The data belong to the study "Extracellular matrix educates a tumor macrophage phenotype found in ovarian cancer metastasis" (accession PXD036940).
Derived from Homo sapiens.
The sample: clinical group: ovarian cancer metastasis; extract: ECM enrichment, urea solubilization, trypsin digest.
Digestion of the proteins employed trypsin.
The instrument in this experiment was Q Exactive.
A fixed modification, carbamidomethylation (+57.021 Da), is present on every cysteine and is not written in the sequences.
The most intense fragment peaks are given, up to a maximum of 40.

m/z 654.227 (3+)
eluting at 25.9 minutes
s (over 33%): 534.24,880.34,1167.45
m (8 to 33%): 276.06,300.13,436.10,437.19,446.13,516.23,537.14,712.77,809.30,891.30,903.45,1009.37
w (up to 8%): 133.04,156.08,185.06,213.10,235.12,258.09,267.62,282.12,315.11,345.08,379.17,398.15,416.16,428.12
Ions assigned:
133.04 a1
156.08 y1
213.10 y2
235.12 int(PH)
258.09 int(PC)
267.62 y5(2+)
276.06 b2
282.12 y3-H2O
300.13 y3
315.11 int(PCG)
379.17 int(PHSG)
416.16 int(TPCG)
436.10 b3
437.19 y4
516.23 y5-H2O
534.24 y5
537.14 b4
712.77 y13(2+)
809.30 y7
880.34 y8
1009.37 y9
1167.45 y11
Top hit: CDCTPCGTEACDPHSGH - high, 99%
Modifications: only the fixed ones; Molecular formula: C73H109N25O31S4; Monoisotopic mass: 1959.6604 Da; Cleavages seen: 12 of 16; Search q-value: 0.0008; Protein: Laminin subunit alpha-5 (LAMA5, O15230); Residues: 2023-2039; Protein's organism: Homo sapiens; Measured neutral mass: 1959.659 Da; Cleavage: one end was not made by the enzyme